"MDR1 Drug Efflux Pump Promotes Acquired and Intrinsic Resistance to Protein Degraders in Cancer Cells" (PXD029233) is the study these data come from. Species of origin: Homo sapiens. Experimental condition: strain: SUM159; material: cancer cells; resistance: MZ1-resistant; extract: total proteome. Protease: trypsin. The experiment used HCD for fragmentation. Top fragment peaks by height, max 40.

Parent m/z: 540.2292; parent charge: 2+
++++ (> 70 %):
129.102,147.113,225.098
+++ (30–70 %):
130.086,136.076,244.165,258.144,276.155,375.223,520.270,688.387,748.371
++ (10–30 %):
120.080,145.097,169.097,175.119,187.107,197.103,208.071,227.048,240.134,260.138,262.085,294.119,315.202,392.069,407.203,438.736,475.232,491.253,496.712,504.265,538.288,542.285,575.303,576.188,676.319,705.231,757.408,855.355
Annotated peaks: y1-H2O (129.102) | y1-NH3 (130.086) | y1 (147.113) | y2-H2O (258.144) | y2 (276.155) | y3 (375.223) | y4 (504.265) | b5 (576.188) | b6 (705.231)
Proposed peptide: [+43.0058]-SDSQDEVEK
Estimated confidence: fairly confident
Not ruled out: nothing close
Mods: carbamylation on the N-terminus
Chemical formula: C41H66N12O22
Bonds covered: 4 of 8
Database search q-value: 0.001
From protein: Mitochondrial fission regulator 1 (MTFR1, Q15390)
Position in protein: 288-296
Measured neutral mass: 1078.444 Da
Stretches of unproven order: S1-D5